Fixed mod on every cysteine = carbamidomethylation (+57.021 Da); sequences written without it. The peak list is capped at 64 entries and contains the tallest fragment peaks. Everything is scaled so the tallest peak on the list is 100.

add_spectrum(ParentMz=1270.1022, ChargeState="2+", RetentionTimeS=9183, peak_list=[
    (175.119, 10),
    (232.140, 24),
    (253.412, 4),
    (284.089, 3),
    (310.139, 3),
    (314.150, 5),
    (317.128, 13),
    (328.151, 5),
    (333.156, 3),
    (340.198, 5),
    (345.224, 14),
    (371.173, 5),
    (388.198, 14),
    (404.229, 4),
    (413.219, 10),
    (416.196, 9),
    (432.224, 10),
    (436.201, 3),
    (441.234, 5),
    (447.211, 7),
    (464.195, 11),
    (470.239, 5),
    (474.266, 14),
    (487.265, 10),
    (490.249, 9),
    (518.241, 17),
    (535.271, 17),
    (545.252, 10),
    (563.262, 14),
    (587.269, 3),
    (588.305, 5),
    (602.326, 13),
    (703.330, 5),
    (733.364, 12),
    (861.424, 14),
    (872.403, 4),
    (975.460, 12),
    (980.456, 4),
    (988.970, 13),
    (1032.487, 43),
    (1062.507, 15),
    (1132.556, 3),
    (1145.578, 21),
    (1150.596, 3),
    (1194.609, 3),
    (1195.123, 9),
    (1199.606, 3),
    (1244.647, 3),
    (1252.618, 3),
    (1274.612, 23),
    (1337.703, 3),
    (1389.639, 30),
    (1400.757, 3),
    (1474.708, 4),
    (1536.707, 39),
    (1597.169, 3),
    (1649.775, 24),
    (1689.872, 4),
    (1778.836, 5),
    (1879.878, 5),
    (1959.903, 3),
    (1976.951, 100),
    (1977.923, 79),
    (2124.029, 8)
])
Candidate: VGMGAFPTELFDELGNQMQEIGR
Estimated confidence: 0.99
Not ruled out: none
Formula: C110H171N29O36S2 | Measured neutral mass: 2538.190 Da
Fragment matches:
175.119	y1+
232.140	y2+
345.224	y3+
474.266	y4+
602.326	y5+
733.364	y6+
861.424	y7+
975.460	y8+
1032.487	y9+
1145.578	y10+
1274.612	y11+
1389.639	y12+
1536.707	y13+
1778.836	y15+
1879.878	y16+
1976.951	y17+
988.970	y17++
1062.507	y18++
416.196	b5+
563.262	b6+
1959.903	y17-NH3+
980.456	y17-NH3++
545.252	b6-H2O+
872.403	b9-H2O+
1132.556	b11-H2O+
388.198	a5+
535.271	a6+
310.139	int. PTE-H2O
317.128	int. GMGA
328.151	int. PTE
441.234	int. PTEL
588.305	int. PTELF
703.330	int. PTELFD

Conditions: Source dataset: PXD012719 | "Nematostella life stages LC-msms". The specimen is from Nematostella vectensis. Digestion: trypsin. Which instrument and fragmentation? Q Exactive and HCD.